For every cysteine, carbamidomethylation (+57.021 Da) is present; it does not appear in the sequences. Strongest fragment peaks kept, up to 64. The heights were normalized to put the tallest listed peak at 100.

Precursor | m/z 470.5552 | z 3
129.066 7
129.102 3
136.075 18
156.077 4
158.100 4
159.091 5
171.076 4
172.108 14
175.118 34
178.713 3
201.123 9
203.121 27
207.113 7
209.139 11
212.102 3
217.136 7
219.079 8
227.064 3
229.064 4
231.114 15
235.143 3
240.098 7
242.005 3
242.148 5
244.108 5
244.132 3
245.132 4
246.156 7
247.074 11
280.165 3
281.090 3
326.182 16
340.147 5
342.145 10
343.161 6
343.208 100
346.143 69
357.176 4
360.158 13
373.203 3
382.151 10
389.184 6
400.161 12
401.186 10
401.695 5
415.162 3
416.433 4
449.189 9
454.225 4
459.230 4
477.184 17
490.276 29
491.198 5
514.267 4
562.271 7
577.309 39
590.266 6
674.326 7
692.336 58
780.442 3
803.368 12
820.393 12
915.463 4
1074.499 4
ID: MVDMLQDSFPAR
Confidence: near certain
Mods: none
Elemental formula: C60H96N16O19S2
Theoretical neutral mass: 1408.6479 Da
Explained intensity: 73%
Backbone bonds with an ion: 10 of 11
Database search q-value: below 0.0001
Protein: Retinaldehyde-binding protein 1 (RLBP1, P12271)
Protein positions: 223-234
Organism: Homo sapiens
Precursor neutral mass: 1408.644 Da
Residues whose order the peaks leave open: M1-V2
Annotated peaks: y3^2+ (172.108), y1 (175.118), a2 (203.121), ML-CO internal (217.136), DM-CO internal (219.079), b2 (231.114), LQ internal (242.148), ML internal (245.132), y2 (246.156), DM internal (247.074), y3-NH3 (326.182), y3 (343.208), b3 (346.143), LQD internal (357.176), DML internal (360.158), y7-H2O^2+ (401.695), a4 (449.189), VDML internal (459.230), b4 (477.184), y4 (490.276), a5 (562.271), y5 (577.309), b5 (590.266), y6-H2O (674.326), y6 (692.336), y7-NH3 (803.368), y7 (820.393), y8-H2O (915.463)

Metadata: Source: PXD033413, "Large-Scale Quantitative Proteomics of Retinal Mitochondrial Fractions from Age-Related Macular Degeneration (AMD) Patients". Organism(s): Homo sapiens. Recorded for this sample: material: retinal pigment epithelium, organelle-enriched fraction; clinical group: no AMD (Minnesota Grading System stage 1). Digestion: trypsin. Tandem mass spectra were obtained on Orbitrap Fusion Lumos.